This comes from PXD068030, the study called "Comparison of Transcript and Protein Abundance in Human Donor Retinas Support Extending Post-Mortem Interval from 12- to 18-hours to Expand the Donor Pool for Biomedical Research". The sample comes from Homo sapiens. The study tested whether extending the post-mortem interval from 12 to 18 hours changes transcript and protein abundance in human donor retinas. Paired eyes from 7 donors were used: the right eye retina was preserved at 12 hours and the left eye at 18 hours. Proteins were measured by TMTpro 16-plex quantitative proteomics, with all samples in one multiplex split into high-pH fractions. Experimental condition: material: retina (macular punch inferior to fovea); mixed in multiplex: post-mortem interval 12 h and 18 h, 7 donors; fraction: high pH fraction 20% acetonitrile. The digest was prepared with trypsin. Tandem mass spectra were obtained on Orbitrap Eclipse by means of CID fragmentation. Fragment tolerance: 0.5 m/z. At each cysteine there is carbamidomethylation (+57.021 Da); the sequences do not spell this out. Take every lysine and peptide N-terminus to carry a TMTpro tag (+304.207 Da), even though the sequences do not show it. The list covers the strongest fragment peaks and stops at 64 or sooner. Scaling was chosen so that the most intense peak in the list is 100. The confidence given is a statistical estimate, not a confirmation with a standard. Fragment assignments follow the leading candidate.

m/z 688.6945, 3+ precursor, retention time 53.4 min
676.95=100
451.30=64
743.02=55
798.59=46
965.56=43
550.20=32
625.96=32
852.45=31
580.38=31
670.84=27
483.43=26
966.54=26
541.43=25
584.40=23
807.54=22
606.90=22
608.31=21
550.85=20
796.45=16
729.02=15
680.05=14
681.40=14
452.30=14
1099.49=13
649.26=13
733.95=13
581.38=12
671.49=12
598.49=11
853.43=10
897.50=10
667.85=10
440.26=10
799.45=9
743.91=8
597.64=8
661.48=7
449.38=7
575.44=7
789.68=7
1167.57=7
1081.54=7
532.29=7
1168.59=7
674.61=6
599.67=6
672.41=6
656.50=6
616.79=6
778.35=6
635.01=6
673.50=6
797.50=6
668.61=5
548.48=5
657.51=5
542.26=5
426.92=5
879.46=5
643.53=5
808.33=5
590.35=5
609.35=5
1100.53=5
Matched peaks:
ion	m/z
y1 +K	451.30
y2 +E	580.38
y3 +T	681.40
y4 +D	796.45
y5 +T	897.50
y5++	449.38
y7 +N[Deamidated]S	1099.49
y7++	550.20
y8++ +I	606.90
y10++ +PF	729.02
b3 +ESS	608.31
b5 +PF	852.45
b6 +I	965.56
b6++	483.43
b8 +N[Deamidated]S	1167.57
b8++	584.40
b9++ +T	635.01
b11++ +DT	743.02
b12++ +E	807.54
y4-H2O	778.35
y5-H2O	879.46
y7-H2O	1081.54
y9-H2O++	671.49
b3-H2O	590.35
b8-H2O++	575.44
b9-H2O++	625.96
b11-H2O++	733.95
b12-H2O++	798.59
y1 isotope	452.30
y2 isotope	581.38
b3 isotope	609.35
y4 isotope	797.50
b5 isotope	853.43
b6 isotope	966.54
y7 isotope	1100.53
b8 isotope	1168.59
Proposed peptide: ESSPFIN[Deamidated]STDTEK, 95%
Modified residues: deamidation on N7
Error: +2.9 ppm
Share of listed intensity explained: 66%
Bonds covered: 8 of 12
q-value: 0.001
Taxon: Homo sapiens
Measured neutral mass: 2063.062 Da